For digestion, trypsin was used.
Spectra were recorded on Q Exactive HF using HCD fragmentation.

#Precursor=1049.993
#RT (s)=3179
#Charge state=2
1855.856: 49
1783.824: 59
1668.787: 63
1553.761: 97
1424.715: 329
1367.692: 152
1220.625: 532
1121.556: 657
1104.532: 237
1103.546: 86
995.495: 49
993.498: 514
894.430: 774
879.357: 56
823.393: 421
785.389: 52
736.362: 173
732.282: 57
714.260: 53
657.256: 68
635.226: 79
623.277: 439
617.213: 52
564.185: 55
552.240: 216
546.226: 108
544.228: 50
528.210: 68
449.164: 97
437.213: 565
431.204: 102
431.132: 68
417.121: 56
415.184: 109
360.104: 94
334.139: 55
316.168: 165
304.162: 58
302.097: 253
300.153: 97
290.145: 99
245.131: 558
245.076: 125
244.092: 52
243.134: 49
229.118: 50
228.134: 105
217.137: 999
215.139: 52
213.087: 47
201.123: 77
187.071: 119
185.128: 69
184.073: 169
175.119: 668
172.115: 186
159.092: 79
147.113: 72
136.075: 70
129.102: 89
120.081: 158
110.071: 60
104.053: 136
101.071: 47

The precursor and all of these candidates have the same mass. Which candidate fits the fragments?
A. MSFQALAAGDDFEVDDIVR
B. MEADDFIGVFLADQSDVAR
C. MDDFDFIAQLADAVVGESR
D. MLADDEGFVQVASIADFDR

Selected: D, MLADDEGFVQVASIADFDR.

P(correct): 99%
Assignments:
- Imm-Q, 101.071
- Imm-M, 104.053
- Imm-F, 120.081
- y1, 175.119
- internal LA, 185.128
- internal AD, 187.071
- internal SI, 201.123
- a2, 217.137
- internal VQ, 228.134
- internal DE, 245.076
- b2, 245.131
- y2, 290.145
- internal LAD, 300.153
- internal ADD, 302.097
- b3, 316.168
- internal EGF, 334.139
- internal DDE, 360.104
- internal LADD, 415.184
- y3, 437.213
- internal DEGF, 449.164
- b5-H2O, 528.210
- b5, 546.226
- y4, 552.240
- y5, 623.277
- b6-H2O, 657.256
- b7, 732.282
- y6, 736.362
- y7, 823.393
- b8, 879.357
- y8, 894.430
- y9, 993.498
- y10-H2O, 1103.546
- y10-NH3, 1104.532
- y10, 1121.556
- y11, 1220.625
- y12, 1367.692
- y13, 1424.715
- y14, 1553.761
- y15, 1668.787
- y16, 1783.824